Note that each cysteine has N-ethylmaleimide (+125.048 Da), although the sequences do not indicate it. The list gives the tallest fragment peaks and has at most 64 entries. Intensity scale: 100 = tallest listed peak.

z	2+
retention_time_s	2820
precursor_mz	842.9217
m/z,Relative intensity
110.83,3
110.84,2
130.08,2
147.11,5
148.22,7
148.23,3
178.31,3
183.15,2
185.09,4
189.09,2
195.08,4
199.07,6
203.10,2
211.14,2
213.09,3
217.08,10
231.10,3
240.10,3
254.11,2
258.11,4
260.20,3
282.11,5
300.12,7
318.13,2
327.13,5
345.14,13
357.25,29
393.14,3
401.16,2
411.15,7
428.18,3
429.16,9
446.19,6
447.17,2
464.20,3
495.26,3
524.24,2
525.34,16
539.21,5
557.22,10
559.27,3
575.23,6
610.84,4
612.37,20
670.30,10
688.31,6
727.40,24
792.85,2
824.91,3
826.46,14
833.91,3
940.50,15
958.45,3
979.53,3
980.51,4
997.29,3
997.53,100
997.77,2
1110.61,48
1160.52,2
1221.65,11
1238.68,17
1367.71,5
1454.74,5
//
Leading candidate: ETSEQLGNVDSPAPLK
Estimated confidence: 0.99
Competing matches: none in contention
PTMs: none | Formula: C71H117N19O28 | Calculated monoisotopic mass: 1683.8315 Da | Mass error: -1.6 ppm | Matched intensity: 87% | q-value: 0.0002 | Observed mass: 1683.829 Da | Order not shown by the fragments: E1-T2, P12-A13
Fragment ions:
997.53: y10
1110.61: y11
357.25: y3
727.40: y7
612.37: y6
1238.68: y12
525.34: y5
940.50: y9
826.46: y8
345.14: SEQ internal
1221.65: y12-NH3
557.22: b5-H2O
217.08: SE internal
670.30: b6-H2O
429.16: b4-H2O
300.12: b3-H2O
575.23: b5
199.07: SE-H2O internal
688.31: b6
446.19: TSEQ internal
1367.71: y13
1454.74: y14
147.11: y1
327.13: SEQ-H2O internal
980.51: y10-NH3
258.11: EQ internal
185.09: SP internal
610.84: y12-H2O++
213.09: b2-H2O
958.45: b9
240.10: EQ-H2O internal
231.10: b2
260.20: y2
833.91: precursor-H2O++
979.53: y10-H2O
318.13: b3
447.17: b4
130.08: y1-NH3
189.09: TS internal
211.14: PL internal
183.15: PL-CO internal
1160.52: b11
203.10: a2

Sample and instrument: Species listed for the study: Yarrowia lipolytica and Rhodotorula toruloides. Recorded for this sample: strain: IFO0880; material: cells; method: label-free data-dependent acquisition, Orbitrap Fusion Lumos. Enzyme: trypsin. The peptide ions were fragmented by HCD.